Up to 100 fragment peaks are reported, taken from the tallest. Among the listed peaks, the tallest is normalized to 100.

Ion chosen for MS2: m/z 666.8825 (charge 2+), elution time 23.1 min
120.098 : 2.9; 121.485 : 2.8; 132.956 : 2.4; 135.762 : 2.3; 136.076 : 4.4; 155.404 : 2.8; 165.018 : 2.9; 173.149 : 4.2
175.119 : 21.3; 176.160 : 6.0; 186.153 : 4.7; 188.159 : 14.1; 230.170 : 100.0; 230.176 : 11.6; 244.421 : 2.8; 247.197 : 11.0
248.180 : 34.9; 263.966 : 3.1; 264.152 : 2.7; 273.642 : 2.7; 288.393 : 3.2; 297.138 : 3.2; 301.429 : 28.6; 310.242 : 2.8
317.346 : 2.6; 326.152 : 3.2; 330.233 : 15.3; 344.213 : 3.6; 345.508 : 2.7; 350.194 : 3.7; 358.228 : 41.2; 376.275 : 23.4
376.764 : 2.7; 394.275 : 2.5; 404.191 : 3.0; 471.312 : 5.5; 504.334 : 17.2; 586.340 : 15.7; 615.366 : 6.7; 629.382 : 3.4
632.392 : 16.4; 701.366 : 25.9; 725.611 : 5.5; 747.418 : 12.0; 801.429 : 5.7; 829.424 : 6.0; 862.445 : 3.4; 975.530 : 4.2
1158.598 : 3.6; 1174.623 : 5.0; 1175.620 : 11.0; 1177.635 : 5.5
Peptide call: [+229.1629]-QIDDQQK[+229.1629], 99%
Theoretical neutral mass: 1331.7451 Da
Intensity explained: 56%
Bonds covered: 6 of 6
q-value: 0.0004
Source protein: Serine/threonine-protein kinase tousled-like 1 (Tlk1, Q8C0V0)
Residues: 252-258
Fragment matches: 230.170 -> intact tag, 358.228 -> b1, 701.366 -> b4, 376.275 -> y1, 504.334 -> y2, 632.392 -> y3, 586.340 -> b3, 330.233 -> a1, 747.418 -> y4, 615.366 -> y3-NH3, 829.424 -> b5, 801.429 -> a5, 471.312 -> b2, 975.530 -> y6, 862.445 -> y5

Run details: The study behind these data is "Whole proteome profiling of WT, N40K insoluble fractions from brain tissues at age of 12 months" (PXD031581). Source species: Mus musculus. The protease here was trypsin. For these measurements the instrument was Q Exactive HF and fragmentation was done by HCD.